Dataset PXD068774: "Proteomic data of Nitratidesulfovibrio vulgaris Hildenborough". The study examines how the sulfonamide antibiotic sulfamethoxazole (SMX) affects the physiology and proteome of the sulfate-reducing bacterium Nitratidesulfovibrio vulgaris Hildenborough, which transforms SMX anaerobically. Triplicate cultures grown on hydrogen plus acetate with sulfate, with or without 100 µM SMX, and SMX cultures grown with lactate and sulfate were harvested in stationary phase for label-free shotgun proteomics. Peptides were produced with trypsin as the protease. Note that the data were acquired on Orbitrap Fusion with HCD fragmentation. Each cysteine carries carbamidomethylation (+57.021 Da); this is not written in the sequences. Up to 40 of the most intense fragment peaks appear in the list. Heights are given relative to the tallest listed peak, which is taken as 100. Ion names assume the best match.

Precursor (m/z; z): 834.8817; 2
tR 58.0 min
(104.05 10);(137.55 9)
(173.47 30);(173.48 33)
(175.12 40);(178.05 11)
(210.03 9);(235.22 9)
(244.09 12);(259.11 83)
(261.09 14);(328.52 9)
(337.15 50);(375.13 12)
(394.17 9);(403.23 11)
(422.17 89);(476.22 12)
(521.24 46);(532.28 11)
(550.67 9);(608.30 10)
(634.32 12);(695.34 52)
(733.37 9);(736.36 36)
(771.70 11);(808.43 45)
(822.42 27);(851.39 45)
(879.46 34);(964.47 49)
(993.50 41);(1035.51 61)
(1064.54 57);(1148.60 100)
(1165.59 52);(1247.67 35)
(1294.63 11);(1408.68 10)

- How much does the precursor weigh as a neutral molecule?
  That works out to 1667.749 Da: (m/z − 1.00728) × 2.

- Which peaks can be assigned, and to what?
  175.12 (y1 +R), 403.23 (y3 +LD), 532.28 (y4 +E), 695.34 (y5 +Y), 808.43 (y6 +I), 879.46 (y7 +A), 993.50 (y8 +N), 1064.54 (y9 +A), 1165.59 (y10 +T), 1294.63 (y11 +E), 1408.68 (y12 +N), 261.09 (b2 +ME), 375.13 (b3 +N), 104.05 (Imm-M)

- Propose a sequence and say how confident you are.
  MENETANAIYELDR (high, 99%)